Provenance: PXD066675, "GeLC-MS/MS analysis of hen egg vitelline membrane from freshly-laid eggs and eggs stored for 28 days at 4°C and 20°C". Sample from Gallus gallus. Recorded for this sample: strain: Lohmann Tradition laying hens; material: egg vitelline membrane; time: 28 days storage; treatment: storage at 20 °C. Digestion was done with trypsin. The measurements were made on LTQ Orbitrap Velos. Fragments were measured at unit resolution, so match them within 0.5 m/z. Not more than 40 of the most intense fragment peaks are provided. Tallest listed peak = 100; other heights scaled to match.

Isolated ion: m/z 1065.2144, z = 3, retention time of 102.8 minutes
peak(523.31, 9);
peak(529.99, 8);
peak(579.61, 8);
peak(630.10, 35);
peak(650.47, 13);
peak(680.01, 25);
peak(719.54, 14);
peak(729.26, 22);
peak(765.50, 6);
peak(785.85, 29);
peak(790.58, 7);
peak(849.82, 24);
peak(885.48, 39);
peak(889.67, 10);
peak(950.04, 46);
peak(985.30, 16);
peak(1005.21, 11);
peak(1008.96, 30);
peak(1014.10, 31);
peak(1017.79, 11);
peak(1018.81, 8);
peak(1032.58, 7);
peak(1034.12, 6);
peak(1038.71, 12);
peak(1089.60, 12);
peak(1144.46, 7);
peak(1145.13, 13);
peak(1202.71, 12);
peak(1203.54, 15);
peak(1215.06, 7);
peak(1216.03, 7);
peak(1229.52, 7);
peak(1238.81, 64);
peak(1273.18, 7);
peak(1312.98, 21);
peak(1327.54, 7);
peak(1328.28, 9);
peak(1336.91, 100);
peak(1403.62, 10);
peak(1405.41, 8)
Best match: AVAGSHPVAVQC[Trioxidation]QEAQLVVTVHRDLFGTGR
Assignment confidence: doubtful
Measured neutral mass: 3192.621 Da
Annotation: b6 (523.31), y9 2+ (529.99), y10 2+ (579.61), y11 2+ (630.10), y6 (650.47), b8 (719.54), y13 2+ (729.26), y7 (765.50), y14 2+ (785.85), b9 (790.58), y15 2+ (849.82), y16 2+ (885.48), b10 (889.67), y27 3+ (985.30), y28 3+ (1008.96), b11 (1017.79), b11 13C (1018.81), y21 2+ (1202.71), b23 2+ (1215.06), y24-H2O 2+ (1327.54)